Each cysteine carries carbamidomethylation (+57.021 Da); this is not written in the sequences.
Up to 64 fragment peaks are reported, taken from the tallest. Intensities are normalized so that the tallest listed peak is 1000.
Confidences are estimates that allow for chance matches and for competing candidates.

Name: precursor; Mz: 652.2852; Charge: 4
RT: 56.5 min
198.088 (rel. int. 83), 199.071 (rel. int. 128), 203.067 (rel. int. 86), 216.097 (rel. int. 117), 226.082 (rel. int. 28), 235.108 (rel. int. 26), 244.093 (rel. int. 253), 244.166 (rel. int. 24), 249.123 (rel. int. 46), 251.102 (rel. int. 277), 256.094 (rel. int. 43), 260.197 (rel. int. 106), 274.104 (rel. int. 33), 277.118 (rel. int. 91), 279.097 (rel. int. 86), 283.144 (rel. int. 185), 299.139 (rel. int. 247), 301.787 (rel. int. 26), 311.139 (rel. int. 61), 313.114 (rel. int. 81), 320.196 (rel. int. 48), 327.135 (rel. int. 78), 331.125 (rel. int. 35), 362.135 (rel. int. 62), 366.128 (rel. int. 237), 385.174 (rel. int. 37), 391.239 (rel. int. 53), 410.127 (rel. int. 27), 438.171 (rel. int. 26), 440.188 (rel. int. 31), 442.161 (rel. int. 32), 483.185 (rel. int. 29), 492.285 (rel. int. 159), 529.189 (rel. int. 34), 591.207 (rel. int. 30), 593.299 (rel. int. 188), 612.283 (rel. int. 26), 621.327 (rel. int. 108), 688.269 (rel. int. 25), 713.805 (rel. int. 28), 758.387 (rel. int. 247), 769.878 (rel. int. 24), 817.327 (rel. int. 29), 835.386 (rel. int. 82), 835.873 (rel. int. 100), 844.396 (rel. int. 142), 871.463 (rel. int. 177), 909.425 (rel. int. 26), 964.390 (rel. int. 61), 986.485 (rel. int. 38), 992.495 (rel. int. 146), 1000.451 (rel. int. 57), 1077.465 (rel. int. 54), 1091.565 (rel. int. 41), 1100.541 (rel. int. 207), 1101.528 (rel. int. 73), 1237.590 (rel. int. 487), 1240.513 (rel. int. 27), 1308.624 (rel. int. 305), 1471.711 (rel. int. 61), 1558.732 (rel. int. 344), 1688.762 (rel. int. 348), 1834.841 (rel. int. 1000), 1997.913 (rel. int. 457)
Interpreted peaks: 260.197 [y2], 391.239 [y3], 492.285 [y4], 621.327 [y5], 758.387 [y6], 871.463 [y7], 986.485 [y8], 1100.541 [y9], 1237.590 [y10], 1308.624 [y11], 1471.711 [y12], 1558.732 [y13], 844.396 [y14(2+)], 1834.841 [y15], 612.283 [y15(3+)], 1997.913 [y16], 244.093 [b3], 331.125 [b4], 835.386 [y14-18(2+)], 835.873 [y14-17(2+)], 909.425 [y15-17(2+)], 226.082 [b3-18], 313.114 [b4-18], 591.207 [b6-18], 216.097 [a3], 203.067 [int(SD)], 235.108 [int(YA)], 249.123 [int(FE-28)], 251.102 [int(SY)], 256.094 [int(ASD-18)], 274.104 [int(ASD)], 277.118 [int(FE)], 279.097 [int(DY)], 283.144 [int(YF-28)], 299.139 [int(YY-28)], 311.139 [int(YF)], 327.135 [int(YY)], 366.128 [int(SDY)], 438.171 [int(AHND)], 442.161 [int(DYY)], 529.189 [int(SDYY)]
Interpretation: DGASDYYFESYAHNDIHETMLK
Estimated confidence: 99%
Modified residues: none
Elemental formula: C115H160N28O40S
Calculated mass: 2605.1067 Da
Precursor mass error: +1.9 ppm
Explained intensity: 80%
Backbone bonds with an ion: 17 of 21
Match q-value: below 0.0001
Source protein: type I protein arginine methyltransferase (SMACR_02391, A0A8S8ZPJ7)
Protein positions: 237-258
Organism: Sordaria macrospora
Measured neutral mass: 2605.112 Da
Order taken from the database: D1-A3, D5-Y6, L21-K22

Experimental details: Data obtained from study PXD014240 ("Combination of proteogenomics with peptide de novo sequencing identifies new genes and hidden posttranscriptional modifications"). Sample origin: Sordaria macrospora. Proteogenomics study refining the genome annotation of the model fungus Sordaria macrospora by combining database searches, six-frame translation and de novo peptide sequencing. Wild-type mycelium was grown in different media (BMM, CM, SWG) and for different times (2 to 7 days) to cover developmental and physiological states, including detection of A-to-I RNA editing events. The sample: strain: R19027 (wild type); genotype: wild type; genome: PRJNA391581; material: mycelium; time: 7 days; medium: BMM liquid medium; method: trypsin digestion, pH 8. Proteins were proteolysed with trypsin.